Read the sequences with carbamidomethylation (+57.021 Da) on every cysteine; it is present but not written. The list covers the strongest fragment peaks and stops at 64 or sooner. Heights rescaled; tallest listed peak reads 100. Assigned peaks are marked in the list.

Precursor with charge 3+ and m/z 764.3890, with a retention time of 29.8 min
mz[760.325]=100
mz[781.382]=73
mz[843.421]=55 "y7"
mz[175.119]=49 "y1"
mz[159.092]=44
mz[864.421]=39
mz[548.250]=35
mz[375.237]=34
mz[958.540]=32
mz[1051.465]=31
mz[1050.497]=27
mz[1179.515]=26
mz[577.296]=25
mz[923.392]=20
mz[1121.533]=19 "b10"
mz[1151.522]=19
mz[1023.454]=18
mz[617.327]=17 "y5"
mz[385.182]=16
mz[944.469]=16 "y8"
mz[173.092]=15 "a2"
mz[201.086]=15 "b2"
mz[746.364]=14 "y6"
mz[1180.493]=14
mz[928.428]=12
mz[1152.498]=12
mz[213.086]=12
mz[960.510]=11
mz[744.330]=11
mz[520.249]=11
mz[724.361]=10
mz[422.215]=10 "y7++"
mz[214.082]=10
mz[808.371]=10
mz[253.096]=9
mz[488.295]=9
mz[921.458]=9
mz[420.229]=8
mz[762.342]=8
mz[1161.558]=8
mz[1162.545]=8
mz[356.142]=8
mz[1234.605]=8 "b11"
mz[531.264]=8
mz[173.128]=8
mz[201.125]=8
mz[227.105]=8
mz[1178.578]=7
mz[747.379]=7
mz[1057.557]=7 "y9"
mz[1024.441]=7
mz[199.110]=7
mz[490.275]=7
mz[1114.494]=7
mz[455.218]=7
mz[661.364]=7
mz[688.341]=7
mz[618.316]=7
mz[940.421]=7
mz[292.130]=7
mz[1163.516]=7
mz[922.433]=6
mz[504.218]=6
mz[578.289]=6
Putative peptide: AELDLEHQGQLLTPEEVVDR (prob. 90%)
PTMs: none
Share of listed intensity explained: 21%
Bonds covered: 8 of 19
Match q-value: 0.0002
Protein: Guanylyl cyclase-activating protein 2 (Guca1b, Q8VBV8)
Protein positions: 130-149
Protein's organism: Mus musculus
Order not fixed by the main ion series: A1-E2, L3-Q10, E16-D19

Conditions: Sample species: Mus musculus. The study asks how diabetes changes the retinal proteome and O-glycoproteome in mice. Retinas from streptozotocin-induced diabetic and vehicle-treated control mice were taken 12 weeks after injection and analysed by global GeLC-MS/MS proteomics, with a separate O-glycan enriched workflow. Conditions of this sample: strain: C57BL/6J; material: retina; extract: global proteome (no glycan enrichment). Peptides were produced with trypsin as the protease. Fragment spectra were generated by HCD and measured on LTQ Orbitrap Velos.